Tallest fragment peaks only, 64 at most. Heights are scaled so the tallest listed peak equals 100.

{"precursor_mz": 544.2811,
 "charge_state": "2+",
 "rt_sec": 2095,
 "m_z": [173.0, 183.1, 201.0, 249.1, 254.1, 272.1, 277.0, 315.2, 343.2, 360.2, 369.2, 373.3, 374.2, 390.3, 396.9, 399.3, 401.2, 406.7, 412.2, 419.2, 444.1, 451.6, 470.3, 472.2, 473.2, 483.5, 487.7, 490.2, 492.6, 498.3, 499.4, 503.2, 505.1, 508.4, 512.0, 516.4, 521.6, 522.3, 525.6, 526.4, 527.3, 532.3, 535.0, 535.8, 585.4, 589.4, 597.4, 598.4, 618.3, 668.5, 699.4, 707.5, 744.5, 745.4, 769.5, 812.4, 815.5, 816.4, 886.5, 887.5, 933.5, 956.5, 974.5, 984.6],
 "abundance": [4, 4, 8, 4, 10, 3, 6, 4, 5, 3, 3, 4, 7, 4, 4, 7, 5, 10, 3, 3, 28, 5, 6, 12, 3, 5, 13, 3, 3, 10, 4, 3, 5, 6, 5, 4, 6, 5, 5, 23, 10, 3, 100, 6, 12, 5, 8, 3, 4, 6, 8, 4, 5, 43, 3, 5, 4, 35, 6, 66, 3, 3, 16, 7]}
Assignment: LSAAC[Carbamidomethyl]DTTLK[Label:13C(6)15N(2)] [high, 99%]
Mods: carbamidomethylation on C5 and a heavy SILAC label on K10
Chemical formula: C38[13C]6H78N10[15N]2O17S
Calculated mass: 1086.5471 Da
Precursor error: +0.5 ppm
Share of listed intensity explained: 59%
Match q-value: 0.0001
Source protein: Exodeoxyribonuclease 7 small subunit (xseB, P67460)
Species: Staphylococcus aureus
Precursor neutral mass: 1086.548 Da
Ion assignments: 369.2 y3, 470.3 y4, 585.4 y5, 745.4 y6, 373.3 y6^2, 816.4 y7, 887.5 y8, 444.1 y8^2, 974.5 y9, 487.7 y9^2, 272.1 b3, 343.2 b4, 503.2 b5, 618.3 b6, 933.5 b9, 956.5 y9-H2O, 183.1 b2-H2O, 254.1 b3-H2O, 315.2 a4, 535.0 parent-H2O^2

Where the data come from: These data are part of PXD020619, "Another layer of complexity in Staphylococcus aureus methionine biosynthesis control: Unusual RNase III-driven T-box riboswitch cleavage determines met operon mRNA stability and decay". Sampled organism(s): Staphylococcus aureus subsp. aureus str. Newman. The study examines how a T-box riboswitch and RNase III/RNase J-mediated RNA decay control the methionine biosynthesis operon metICFE-mdh in Staphylococcus aureus. For proteomics, bacteria grown in chemically defined medium without methionine were given methionine and sampled over time, both for label-free protein quantification and for protein half-life determination by a SILAC-style heavy/light arginine and lysine medium switch. Proteolysis was carried out with trypsin. Fragmentation type: CID. The fragment scans are low resolution (about ±0.5 m/z).